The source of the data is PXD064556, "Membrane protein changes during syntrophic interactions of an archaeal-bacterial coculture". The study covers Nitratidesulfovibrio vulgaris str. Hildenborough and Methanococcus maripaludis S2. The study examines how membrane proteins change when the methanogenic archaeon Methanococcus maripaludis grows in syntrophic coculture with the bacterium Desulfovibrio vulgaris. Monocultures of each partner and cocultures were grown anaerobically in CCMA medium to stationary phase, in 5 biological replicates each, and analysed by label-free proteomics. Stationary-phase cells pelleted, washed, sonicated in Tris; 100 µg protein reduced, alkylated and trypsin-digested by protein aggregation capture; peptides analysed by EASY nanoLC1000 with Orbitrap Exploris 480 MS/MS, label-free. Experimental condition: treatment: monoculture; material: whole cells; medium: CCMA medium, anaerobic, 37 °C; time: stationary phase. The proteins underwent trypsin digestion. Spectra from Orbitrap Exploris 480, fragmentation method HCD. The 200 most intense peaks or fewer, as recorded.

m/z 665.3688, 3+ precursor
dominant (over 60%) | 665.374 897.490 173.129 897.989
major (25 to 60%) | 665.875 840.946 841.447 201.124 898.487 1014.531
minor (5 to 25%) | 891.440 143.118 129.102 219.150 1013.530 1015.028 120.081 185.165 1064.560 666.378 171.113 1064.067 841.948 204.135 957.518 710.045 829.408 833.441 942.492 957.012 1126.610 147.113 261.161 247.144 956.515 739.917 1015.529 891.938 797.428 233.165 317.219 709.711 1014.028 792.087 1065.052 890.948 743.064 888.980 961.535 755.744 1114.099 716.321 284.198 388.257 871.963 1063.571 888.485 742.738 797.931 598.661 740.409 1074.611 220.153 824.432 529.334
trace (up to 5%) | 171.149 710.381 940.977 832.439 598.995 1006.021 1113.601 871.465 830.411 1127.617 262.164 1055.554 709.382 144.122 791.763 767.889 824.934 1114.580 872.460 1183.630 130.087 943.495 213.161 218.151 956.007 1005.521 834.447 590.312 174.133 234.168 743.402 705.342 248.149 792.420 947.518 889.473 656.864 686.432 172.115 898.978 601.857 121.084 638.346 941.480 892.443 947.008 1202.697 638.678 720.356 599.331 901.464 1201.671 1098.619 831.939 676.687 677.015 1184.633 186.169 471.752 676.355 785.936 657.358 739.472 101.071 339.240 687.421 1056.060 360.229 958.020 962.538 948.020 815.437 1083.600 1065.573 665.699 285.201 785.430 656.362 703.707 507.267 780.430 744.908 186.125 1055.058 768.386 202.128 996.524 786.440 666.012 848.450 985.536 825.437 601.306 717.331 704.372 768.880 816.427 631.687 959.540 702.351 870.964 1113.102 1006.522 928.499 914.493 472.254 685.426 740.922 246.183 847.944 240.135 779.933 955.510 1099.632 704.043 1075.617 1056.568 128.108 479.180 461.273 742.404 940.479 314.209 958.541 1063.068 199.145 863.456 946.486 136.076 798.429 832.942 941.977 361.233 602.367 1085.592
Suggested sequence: TVISDFEKLKKDENSLK
Match confidence: very strong, 99%
Mods: none
Chemical formula: C88H148N22O30
Mass error: +5.7 ppm
Explained intensity: 37%
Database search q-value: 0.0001
Source protein: Methyl-accepting chemotaxis protein (MCP) (MMP0929, Q6LYQ9)
Location: 103-119
Species: Methanococcus maripaludis
Precursor neutral mass: 1993.085 Da
Assigned peaks: 120.081 Imm-F | 121.084 Imm-F 13C | 129.102 y1-H2O | 130.087 y1-NH3 | 147.113 y1 | 173.129 a2 | 174.133 a2 13C | 201.124 b2 | 202.128 b2 13C | 314.209 b3 | 461.273 y4 | 479.180 internal-SDFE | 590.312 y5 | 598.661 y15 3+ | 598.995 y15 3+ 13C | 599.331 y15 3+ 13C2 | 601.857 y10 2+ | 631.687 y16 3+ | 705.342 y6 | 739.917 y12 2+ | 797.428 y13 2+ | 797.931 y13 2+ 13C | 798.429 y13 2+ 13C2 | 815.437 y7-H2O | 824.432 b14 2+ | 824.934 b14 2+ 13C | 825.437 b14 2+ 13C2 | 831.939 y14-H2O 2+ | 832.439 y14-NH3 2+ | 832.942 y14-NH3 2+ 13C | 833.441 y7 | 834.447 y7 13C | 840.946 y14 2+ | 841.447 y14 2+ 13C | 841.948 y14 2+ 13C2 | 888.485 y15-H2O 2+ | 888.980 y15-H2O 2+ 13C | 897.490 y15 2+ | 897.989 y15 2+ 13C | 898.487 y15 2+ 13C2 | 947.008 y16 2+ | 947.518 y16 2+ 13C | 948.020 y16 2+ 13C2 | 961.535 y8 | 962.538 y8 13C | 1074.611 y9 | 1075.617 y9 13C | 1202.697 y10